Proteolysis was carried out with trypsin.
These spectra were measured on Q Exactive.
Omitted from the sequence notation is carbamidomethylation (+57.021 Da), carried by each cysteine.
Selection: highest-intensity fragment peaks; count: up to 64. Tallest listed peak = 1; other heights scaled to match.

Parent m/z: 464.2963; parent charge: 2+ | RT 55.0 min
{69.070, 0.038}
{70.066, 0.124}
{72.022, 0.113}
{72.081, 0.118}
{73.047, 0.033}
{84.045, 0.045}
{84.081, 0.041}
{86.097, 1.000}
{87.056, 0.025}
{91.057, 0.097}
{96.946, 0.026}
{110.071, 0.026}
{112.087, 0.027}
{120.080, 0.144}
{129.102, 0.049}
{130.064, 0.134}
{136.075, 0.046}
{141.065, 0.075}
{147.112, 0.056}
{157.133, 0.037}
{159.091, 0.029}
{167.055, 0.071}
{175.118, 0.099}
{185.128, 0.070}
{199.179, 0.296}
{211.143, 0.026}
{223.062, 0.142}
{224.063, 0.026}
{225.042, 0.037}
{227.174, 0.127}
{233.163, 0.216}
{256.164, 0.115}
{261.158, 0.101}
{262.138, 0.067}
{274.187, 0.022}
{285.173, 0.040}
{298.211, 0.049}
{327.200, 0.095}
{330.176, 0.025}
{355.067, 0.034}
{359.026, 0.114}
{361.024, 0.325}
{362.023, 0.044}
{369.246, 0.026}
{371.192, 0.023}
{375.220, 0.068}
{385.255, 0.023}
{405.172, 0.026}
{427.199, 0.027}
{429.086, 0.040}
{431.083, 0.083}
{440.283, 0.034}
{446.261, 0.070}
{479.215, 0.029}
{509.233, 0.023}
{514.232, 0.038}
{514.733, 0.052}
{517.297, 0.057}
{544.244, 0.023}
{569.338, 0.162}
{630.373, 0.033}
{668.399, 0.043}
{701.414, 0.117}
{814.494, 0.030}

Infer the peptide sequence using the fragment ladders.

A neutral mass of 926.578 Da follows from the precursor at m/z 464.2963 with charge 2+.

y series, C-terminal end first, starting from the mass of water plus a proton (19.018):
y1 147.112: +128.094 = K
y2 262.138: +115.026 = D
y3 375.220: +113.082 = L/I
y4 446.261: +71.041 = A
y5 517.297: +71.036 = A
y6 630.373: +113.076 = L/I
y7 701.414: +71.041 = A
y8 814.494: +113.080 = L/I
The gap from the last y ion to the whole peptide (MH+) is 113.09, which corresponds to L/I

b series, N-terminal residue first, counted from a proton (1.007):
b2 227.174: +226.167 = a gap consistent with L/I + L/I
b3 298.211: +71.037 = A

We match the spectrum to ILALAALDK, calculated mass 926.580 Da. The mass differences alone cannot distinguish L from I.

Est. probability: 99%
Annotated peaks: 84.081 [immonium K-NH3] | 86.097 [immonium L/I] | 129.102 [y1-H2O] | 147.112 [y1] | 199.179 [a2] | 227.174 [b2] | 256.164 [int ALA] | 262.138 [y2] | 298.211 [b3] | 327.200 [int ALAA] | 369.246 [int LALA] | 371.192 [int AALD] | 375.220 [y3] | 446.261 [y4] | 517.297 [y5] | 630.373 [y6] | 701.414 [y7] | 814.494 [y8]